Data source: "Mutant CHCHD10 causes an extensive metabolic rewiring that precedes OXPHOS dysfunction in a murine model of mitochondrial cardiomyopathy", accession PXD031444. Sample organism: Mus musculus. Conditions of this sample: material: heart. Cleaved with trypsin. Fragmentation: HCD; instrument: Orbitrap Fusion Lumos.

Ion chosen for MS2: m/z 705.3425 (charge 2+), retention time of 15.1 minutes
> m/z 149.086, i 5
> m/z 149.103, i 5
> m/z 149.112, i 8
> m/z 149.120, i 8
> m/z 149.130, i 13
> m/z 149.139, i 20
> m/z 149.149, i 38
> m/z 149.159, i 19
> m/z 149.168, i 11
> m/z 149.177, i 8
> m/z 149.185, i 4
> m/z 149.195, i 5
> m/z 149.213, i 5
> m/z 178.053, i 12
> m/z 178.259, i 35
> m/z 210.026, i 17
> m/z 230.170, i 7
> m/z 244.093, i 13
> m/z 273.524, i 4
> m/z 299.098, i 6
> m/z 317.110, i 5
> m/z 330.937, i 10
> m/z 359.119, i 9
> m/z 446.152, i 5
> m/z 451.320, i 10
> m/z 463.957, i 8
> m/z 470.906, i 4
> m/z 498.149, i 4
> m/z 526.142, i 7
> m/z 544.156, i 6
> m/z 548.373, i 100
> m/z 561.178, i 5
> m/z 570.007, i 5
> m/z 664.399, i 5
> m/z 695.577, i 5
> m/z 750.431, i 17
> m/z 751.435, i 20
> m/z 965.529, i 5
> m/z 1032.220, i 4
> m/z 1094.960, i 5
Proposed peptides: {"DSNEDVSDPK(tmtpro)": 0.99}
Modifications: a TMTpro tag on K10 | Monoisotopic mass: 1408.6643 Da | Cleavages seen: 6 of 9 | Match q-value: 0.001 | Taxon: Mus musculus | Order not fixed by the main ion series: D1-N3, S7-D8
Assigned peaks: y2 = 548.373, y4 = 750.431, y1 = 451.320, int NED = 359.119, b3-H2O = 299.098, b5-NH3 = 544.156, b5 = 561.178, b4 = 446.152, b3 = 317.110